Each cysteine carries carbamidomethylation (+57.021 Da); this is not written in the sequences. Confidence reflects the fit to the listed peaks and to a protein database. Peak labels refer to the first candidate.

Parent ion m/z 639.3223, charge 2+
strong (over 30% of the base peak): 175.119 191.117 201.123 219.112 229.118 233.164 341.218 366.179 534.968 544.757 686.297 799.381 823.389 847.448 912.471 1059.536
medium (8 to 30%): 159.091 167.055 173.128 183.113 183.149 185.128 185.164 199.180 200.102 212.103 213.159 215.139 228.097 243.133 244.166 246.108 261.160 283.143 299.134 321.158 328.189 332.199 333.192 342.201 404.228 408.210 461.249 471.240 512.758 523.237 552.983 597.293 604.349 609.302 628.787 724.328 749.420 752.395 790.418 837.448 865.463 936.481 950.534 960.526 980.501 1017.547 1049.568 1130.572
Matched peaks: 408.210 -> y(4) | 523.237 -> y(5) | 686.297 -> y(6) | 799.381 -> y(7) | 912.471 -> y(8) | 1059.536 -> y(9) | 1130.572 -> y(10) | 219.112 -> b(2) | 366.179 -> b(3) | 461.249 -> b(4)-18 | 191.117 -> a(2) | 332.199 -> int. AFI
Peptide: FAFILYDSSSK
P(correct): 99%
Close rivals: none found
PTMs: none
Formula: C61H88N12O18
Calculated monoisotopic mass: 1276.6340 Da
Matched intensity: 30%
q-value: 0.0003

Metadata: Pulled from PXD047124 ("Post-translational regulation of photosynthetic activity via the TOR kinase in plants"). Derived from Nicotiana benthamiana. Conditions of this sample: material: leaf; treatment: biotin labelling; time: 30 min; extract: streptavidin enrichment of biotinylated proteins. Digestion protease: trypsin. Fragment spectra were generated by HCD and measured on Q Exactive.